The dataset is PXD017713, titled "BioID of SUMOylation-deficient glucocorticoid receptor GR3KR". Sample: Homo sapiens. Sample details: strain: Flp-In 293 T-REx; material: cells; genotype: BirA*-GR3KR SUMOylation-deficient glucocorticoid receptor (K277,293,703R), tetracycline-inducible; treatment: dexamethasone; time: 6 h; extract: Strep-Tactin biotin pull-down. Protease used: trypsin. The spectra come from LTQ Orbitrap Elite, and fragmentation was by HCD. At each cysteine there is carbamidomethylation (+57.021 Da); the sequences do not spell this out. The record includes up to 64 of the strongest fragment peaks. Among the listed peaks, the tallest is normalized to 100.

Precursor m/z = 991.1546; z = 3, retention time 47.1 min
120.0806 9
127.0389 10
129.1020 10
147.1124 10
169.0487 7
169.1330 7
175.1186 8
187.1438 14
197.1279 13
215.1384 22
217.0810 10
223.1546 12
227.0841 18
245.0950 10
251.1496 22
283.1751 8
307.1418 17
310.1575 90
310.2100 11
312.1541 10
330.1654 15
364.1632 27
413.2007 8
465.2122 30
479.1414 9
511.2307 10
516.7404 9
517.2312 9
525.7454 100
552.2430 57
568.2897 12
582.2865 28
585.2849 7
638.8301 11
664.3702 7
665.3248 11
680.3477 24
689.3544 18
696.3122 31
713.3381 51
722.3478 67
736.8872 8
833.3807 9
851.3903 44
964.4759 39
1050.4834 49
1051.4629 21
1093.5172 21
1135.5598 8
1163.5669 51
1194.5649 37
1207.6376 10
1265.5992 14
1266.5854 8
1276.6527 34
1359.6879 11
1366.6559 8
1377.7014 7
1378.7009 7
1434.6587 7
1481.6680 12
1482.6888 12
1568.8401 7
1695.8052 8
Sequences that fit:
#1 HLMEGQK(+226.08)IITLDTATEIEGLSTGCK [90%]
Mods: biotinylation on K7 | Chemical formula: C126H211N33O43S3 | Precursor error: -2.7 ppm | Explained intensity: 73% | Bond coverage: 21 of 24 | Source protein: Transcriptional regulator Kaiso (ZBTB33, Q86T24) | Location: 408-432 | Organism: Homo sapiens | Observed mass: 2970.442 Da
Annotated peaks:
120.0806 9 unassigned
127.0389 10 unassigned
129.1020 10 y1-H2O+
147.1124 10 y1+
169.0487 7 unassigned
169.1330 7 unassigned
175.1186 8 unassigned
187.1438 14 int. IT-CO
197.1279 13 int. IT-H2O
215.1384 22 int. IT
217.0810 10 int. DT
223.1546 12 a2+
227.0841 18 unassigned
245.0950 10 unassigned
251.1496 22 b2+
283.1751 8 unassigned
307.1418 17 y2+
310.1575 90 unassigned
310.2100 11 unassigned
312.1541 10 int. TLD-H2O
330.1654 15 int. TLD
364.1632 27 y3+
413.2007 8 unassigned
465.2122 30 y4+
479.1414 9 unassigned
511.2307 10 b4+
516.7404 9 b7-H2O++
517.2312 9 b7-NH3++
525.7454 100 b7++
552.2430 57 y5+
568.2897 12 unassigned
582.2865 28 b8++
585.2849 7 unassigned
638.8301 11 b9++
664.3702 7 unassigned
665.3248 11 y6+
680.3477 24 b10-H2O++
689.3544 18 b10++
696.3122 31 b6+
713.3381 51 unassigned
722.3478 67 y7+
736.8872 8 b11-H2O++
833.3807 9 y8-H2O+
851.3903 44 y8+
964.4759 39 y9+
1050.4834 49 b7+
1051.4629 21 unassigned
1093.5172 21 y10+
1135.5598 8 unassigned
1163.5669 51 b8+
1194.5649 37 y11+
1207.6376 10 unassigned
1265.5992 14 y12+
1266.5854 8 unassigned
1276.6527 34 b9+
1359.6879 11 b10-H2O+
1366.6559 8 y13+
1377.7014 7 b10+
1378.7009 7 b10+ isotope
1434.6587 7 unassigned
1481.6680 12 y14+
1482.6888 12 unassigned
1568.8401 7 unassigned
1695.8052 8 y16+